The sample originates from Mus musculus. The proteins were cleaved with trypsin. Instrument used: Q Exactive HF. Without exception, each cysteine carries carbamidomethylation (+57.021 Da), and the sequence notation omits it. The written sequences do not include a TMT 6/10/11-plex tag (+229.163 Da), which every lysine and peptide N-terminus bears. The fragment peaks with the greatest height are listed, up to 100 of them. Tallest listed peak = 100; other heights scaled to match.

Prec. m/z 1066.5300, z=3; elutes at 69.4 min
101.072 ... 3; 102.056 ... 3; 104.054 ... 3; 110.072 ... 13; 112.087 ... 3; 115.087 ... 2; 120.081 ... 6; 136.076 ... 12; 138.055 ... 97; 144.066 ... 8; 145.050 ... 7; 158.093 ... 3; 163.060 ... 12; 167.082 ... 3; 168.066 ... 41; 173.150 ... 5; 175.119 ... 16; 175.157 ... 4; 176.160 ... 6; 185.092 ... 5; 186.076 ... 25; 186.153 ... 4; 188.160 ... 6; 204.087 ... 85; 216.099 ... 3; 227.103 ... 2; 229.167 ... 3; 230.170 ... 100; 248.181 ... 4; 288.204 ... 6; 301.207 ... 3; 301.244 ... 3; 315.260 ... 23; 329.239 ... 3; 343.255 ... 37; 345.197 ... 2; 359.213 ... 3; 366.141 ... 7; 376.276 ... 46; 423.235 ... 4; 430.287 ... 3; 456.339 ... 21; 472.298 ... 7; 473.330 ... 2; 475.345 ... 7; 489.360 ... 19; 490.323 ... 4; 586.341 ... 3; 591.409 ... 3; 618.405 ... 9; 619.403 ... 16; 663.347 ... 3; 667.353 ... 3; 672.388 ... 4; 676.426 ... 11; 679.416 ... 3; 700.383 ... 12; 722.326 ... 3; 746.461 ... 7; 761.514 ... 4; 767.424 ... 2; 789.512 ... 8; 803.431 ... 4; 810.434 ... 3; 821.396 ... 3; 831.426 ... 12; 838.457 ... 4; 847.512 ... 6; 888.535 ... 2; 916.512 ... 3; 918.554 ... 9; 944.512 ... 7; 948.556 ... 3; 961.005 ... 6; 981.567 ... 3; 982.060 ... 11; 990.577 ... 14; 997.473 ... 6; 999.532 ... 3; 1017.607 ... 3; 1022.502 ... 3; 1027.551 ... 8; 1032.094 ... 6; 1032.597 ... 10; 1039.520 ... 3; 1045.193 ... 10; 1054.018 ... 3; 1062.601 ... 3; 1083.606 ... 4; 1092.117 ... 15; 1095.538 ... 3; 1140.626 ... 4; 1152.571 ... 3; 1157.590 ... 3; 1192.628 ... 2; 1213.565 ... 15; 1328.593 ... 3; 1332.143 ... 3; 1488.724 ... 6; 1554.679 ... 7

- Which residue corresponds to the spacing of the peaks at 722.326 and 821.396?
  Gap of 99.070 observed, consistent with residue mass 99.068 for valine (V).

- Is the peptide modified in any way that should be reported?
  Yes, it is modified: oxidation on M7.

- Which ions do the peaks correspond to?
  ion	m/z
y1	175.119
y6	722.326
y7	821.396
y11	1213.565
y12	1328.593
y14	1554.679
y18++	997.473
y19++	1054.018
b1	343.255
b2	472.298
b3	586.341
b4	700.383
b5	831.426
b6	944.512
y1-NH3	158.093
b7-CH4SO	1027.551
b8-CH4SO	1140.626
a1	315.260
a4	672.388
a5	803.431
a6	916.512
precursor-CH4SO+++	1045.193
imm E	102.056
imm M	104.054
imm R-NH3	112.087
imm Y	136.076
tag ion	230.170

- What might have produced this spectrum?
  LENNMLM(ox)LPSVRPEDAGTYVCTATNR (very strong, 99%)

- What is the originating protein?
  Basement membrane-specific heparan sulfate proteoglycan core protein (Hspg2, Q05793), residues 2942 to 2967.

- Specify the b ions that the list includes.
  b1, b2, b3, b4, b5 and b6.

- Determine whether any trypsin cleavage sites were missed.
  No missed sites.

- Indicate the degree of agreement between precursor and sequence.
  m/z (calc) = 1066.5245; error = +5.1 ppm.